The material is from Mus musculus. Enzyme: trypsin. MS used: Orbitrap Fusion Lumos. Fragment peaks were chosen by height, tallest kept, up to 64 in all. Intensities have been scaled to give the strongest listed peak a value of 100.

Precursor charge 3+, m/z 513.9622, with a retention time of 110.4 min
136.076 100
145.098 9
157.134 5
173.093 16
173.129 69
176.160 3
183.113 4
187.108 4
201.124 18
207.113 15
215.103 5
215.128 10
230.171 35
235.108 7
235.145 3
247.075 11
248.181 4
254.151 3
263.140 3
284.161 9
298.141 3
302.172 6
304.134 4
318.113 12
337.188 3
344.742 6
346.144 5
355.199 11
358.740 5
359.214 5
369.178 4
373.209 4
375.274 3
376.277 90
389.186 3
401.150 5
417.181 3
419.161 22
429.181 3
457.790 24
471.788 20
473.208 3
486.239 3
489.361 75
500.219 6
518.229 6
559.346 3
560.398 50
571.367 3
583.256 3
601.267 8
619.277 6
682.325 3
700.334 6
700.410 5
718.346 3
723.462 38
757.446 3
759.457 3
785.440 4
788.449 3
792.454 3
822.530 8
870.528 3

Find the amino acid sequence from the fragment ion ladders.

Taking the precursor at m/z 513.9622 with its charge of 3+, we get a neutral mass of 1538.865 Da.

With water plus a proton (19.018) as the starting point, the y ladder from the C-terminus reads:
y1 376.277: +357.259 = K(+229.16)
y2 489.361: +113.084 = L/I
y3 560.398: +71.037 = A
y4 723.462: +163.064 = Y
y5 822.530: +99.068 = V
MH+ - last y ion: 717.34 = a gap that this step does not resolve

The b ions, taken from the N-terminus, build up from a proton (1.007):
b2 201.124: +200.117 = tentatively L/I + S, or T + V, order unknown
b3 302.172: +101.048 = T
b4 373.209: +71.037 = A
b6 619.277: +246.068 = tentatively D + M, order unknown
b7 718.346: +99.069 = V

Sequence with mass gaps: {200.117}TA{246.068}VVYALK[+229.1629]. Any L could be I.

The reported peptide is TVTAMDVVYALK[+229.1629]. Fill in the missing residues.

Gap 200.117 -> TV (200.116)
Gap 246.068 -> MD (246.067)
The peptide's calculated mass is 1538.858 Da.

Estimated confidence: 0.99
Fragment matches:
136.076  immonium Y
376.277  y1
489.361  y2
173.129  a2
560.398  y3
723.462  y4
230.171  cleaved tag
419.161  int(TAMD)
201.124  b2
173.093  int(TA)
207.113  int(YA-CO)
318.113  int(AMD)
247.075  int(MD)
355.199  b4-H2O
145.098  int(TA-CO)
284.161  b3-H2O
601.267  b6-H2O
822.530  y5
235.108  int(YA)
619.277  b6
302.172  b3
700.334  b7-H2O
346.144  int(MDV)
215.103  int(DV)
304.134  int(TAM)
373.209  b4
187.108  int(DV-CO)
183.113  b2-H2O
417.181  int(AMDV)
235.145  int(VY-CO)
486.239  b5-H2O
718.346  b7
263.140  int(VY)